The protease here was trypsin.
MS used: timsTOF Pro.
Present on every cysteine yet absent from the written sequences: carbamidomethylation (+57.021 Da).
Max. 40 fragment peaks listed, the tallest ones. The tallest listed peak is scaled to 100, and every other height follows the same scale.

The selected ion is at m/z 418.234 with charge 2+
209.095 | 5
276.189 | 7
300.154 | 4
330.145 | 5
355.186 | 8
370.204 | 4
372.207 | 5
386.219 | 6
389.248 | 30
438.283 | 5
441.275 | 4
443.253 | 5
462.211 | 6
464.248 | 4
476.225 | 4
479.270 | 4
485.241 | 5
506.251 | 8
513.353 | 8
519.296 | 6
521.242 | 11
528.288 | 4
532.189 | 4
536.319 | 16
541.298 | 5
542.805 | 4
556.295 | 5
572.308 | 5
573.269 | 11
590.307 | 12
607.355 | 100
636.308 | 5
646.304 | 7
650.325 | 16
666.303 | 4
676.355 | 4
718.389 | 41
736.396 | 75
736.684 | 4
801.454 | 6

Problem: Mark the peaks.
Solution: 389.248 -> y3 | 536.319 -> y4 | 607.355 -> y5 | 736.396 -> y6 | 300.154 -> b3 | 519.296 -> y4-NH3 | 718.389 -> y6-H2O

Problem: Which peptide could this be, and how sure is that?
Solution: VEAFNKK 95%

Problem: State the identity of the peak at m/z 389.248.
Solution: It is y3 at m/z 389.248: the last 3 residues (NKK), charge 1+.

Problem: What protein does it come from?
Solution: Iron complex outermembrane recepter protein (SAMN05444388_10524, A0A1M5NJI6), residues 597 to 603.

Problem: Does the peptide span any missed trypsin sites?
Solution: 1; cleavage was missed after K6.

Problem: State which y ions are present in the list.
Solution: y3, y4, y5 and y6.